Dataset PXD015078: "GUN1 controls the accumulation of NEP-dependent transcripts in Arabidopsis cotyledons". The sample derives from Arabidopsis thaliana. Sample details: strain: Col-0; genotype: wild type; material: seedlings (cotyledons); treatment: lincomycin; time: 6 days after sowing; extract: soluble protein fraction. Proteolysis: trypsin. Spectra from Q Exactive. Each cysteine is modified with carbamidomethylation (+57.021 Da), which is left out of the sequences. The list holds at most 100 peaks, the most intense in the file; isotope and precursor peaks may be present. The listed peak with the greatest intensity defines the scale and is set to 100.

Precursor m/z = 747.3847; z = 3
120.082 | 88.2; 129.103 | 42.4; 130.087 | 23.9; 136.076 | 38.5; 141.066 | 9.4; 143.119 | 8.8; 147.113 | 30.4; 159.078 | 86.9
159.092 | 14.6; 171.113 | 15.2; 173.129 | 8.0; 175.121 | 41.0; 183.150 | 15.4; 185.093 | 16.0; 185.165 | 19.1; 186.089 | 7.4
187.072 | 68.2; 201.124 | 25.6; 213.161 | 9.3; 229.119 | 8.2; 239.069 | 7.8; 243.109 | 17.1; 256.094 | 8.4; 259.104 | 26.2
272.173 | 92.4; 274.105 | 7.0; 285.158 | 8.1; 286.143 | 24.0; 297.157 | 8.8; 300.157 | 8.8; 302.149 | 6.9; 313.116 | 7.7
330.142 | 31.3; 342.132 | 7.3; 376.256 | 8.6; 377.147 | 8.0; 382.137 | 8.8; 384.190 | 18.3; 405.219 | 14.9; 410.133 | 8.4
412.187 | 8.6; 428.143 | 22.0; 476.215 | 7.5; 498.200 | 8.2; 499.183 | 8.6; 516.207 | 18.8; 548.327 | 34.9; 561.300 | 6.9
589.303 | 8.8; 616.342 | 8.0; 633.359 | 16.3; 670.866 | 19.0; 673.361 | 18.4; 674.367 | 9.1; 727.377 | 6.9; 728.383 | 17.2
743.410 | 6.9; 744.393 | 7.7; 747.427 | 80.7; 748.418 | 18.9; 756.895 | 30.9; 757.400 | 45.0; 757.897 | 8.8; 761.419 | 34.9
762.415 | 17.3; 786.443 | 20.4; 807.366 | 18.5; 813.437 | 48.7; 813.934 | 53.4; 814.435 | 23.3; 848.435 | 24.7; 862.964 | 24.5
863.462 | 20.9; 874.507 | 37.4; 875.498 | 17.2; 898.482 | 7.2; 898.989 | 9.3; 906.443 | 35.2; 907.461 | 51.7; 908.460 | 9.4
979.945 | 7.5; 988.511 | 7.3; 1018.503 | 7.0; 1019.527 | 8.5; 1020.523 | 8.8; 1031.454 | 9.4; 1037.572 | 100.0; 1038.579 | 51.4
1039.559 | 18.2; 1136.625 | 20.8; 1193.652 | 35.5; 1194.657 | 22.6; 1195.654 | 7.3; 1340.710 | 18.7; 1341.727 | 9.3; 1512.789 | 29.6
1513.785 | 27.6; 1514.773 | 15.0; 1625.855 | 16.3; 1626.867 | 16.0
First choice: DASGNAVLGDFGVYIQQETKK
Probability correct: 99%
Modifications: none; Formula: C98H154N26O34; Precursor error: +9.0 ppm; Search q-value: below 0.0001; Precursor neutral mass: 2239.132 Da; Stretches of unproven order: D1-A2, G4-N5, Q17-E18, T19-K20
Assignments:
| m/z | ion |
|---|---|
| 120.08 | imm. F |
| 129.10 | y1-H2O |
| 130.09 | y1-NH3 |
| 136.08 | imm. Y |
| 143.12 | int. AV-CO |
| 147.11 | y1 |
| 159.08 | a2 |
| 171.11 | int. AV |
| 185.17 | int. VL-CO |
| 186.09 | int. NA |
| 187.07 | b2 |
| 213.16 | int. VL |
| 243.11 | int. GNA |
| 256.09 | b3-H2O |
| 259.10 | int. SGN |
| 274.11 | b3 |
| 285.16 | int. NAV |
| 286.14 | int. LGD |
| 313.12 | b4-H2O |
| 330.14 | int. ASGN |
| 376.26 | y3 |
| 377.15 | int. GDFG |
| 428.14 | b5-NH3 |
| 498.20 | b6-H2O |
| 499.18 | b6-NH3 |
| 516.21 | b6 |
| 616.34 | y5-NH3 |
| 633.36 | y5 |
| 670.87 | y11(2+) |
| 728.38 | y12(2+) |
| 743.41 | y6-H2O |
| 744.39 | y6-NH3 |
| 756.90 | y13(2+) |
| 757.40 | y13(2+)+i |
| 757.90 | y13(2+)+2i |
| 761.42 | y6 |
| 813.44 | y14(2+) |
| 813.93 | y14(2+)+i |
| 814.44 | y14(2+)+2i |
| 862.96 | y15(2+) |
| 863.46 | y15(2+)+i |
| 874.51 | y7 |
| 898.48 | y16(2+) |
| 898.99 | y16(2+)+i |
| 1020.52 | y8-NH3 |
| 1037.57 | y8 |
| 1038.58 | y8+i |
| 1136.63 | y9 |
| 1193.65 | y10 |
| 1194.66 | y10+i |
| 1195.65 | y10+2i |
| 1340.71 | y11 |
| 1512.79 | y13 |
| 1513.79 | y13+i |
| 1625.86 | y14 |
| 1626.87 | y14+i |